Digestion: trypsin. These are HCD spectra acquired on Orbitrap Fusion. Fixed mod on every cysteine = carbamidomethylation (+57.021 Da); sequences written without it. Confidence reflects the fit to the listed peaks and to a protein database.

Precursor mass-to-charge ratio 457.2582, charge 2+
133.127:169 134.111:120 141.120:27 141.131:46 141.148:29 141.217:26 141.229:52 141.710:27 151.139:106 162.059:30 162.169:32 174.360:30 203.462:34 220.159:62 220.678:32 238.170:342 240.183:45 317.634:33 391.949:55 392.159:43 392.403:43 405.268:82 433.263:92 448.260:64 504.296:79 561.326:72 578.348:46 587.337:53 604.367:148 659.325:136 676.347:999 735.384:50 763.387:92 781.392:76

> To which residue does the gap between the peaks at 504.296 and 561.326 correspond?
The gap equals 57.030 and corresponds to glycine (G), which has a residue mass of 57.021.

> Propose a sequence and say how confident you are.
R(+6)GNVAGDSK(+4)
Assignment confidence: firm
Not ruled out: none in contention

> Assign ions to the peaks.
mz,ion
151.139,y1
238.170,y2
433.263,b4
504.296,b5
561.326,b6
676.347,b7
763.387,b8
133.127,y1-H2O
134.111,y1-NH3
220.159,y2-H2O
659.325,b7-NH3
405.268,a4
735.384,a8
448.260,prec-H2O++

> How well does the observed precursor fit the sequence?
The calculated m/z is 457.2584, so the error is -0.4 ppm.

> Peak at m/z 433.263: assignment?
The signal at m/z 433.263 is annotated b4: the first 4 residues (RGNV), charge 1+.

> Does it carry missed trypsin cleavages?
None present.

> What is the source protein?
Elongation factor 1-alpha 1 (EEF1A1, P68104), residues 322 to 330; it is shared, with other genes numbering 1.